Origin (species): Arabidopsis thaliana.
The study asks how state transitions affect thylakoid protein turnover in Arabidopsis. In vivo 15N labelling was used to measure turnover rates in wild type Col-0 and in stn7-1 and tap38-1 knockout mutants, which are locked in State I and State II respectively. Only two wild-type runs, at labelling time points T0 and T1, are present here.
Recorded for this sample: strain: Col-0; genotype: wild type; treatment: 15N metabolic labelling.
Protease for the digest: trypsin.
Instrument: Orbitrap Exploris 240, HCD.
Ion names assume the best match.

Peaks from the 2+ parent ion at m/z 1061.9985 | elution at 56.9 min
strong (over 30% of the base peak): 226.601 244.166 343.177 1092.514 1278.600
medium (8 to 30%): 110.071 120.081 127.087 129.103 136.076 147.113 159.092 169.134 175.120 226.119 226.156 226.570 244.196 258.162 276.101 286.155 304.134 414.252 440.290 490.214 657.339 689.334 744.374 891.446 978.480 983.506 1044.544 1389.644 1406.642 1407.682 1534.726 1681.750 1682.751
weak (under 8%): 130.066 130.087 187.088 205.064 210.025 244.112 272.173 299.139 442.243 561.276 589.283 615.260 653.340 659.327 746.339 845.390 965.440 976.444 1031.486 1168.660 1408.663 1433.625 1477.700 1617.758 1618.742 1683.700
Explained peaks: 120.081 -> immonium F; 129.103 -> y1-18; 130.087 -> y1-17; 147.113 -> y1; 159.092 -> immonium W; 205.064 -> internal M[Oxidation]G; 226.156 -> y2-18; 244.166 -> y2; 258.162 -> a2; 276.101 -> internal M[Oxidation]GA; 286.155 -> b2; 304.134 -> internal GVM[Oxidation]; 343.177 -> b3; 414.252 -> a4; 440.290 -> y4; 442.243 -> b4; 490.214 -> internal WGVM[Oxidation]; 589.283 -> b5; 653.340 -> b7-64; 657.339 -> y6; 744.374 -> y7; 845.390 -> b8; 891.446 -> y8; 978.480 -> y9; 1031.486 -> b9; 1092.514 -> y10; 1278.600 -> y11; 1389.644 -> y12-17; 1406.642 -> y12; 1477.700 -> y13; 1534.726 -> y14; 1617.758 -> y15-64; 1681.750 -> y15; 1682.751 -> y15 isotope; 1683.700 -> b15
Call: VWGVM[Oxidation]GAQWNSFSGC[Carbamidomethyl]PVPK
Estimated probability: 99%
Modified residues: oxidation on M5 and carbamidomethylation on C15
Precursor error: +2.8 ppm
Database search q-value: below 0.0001
Observed mass: 2121.982 Da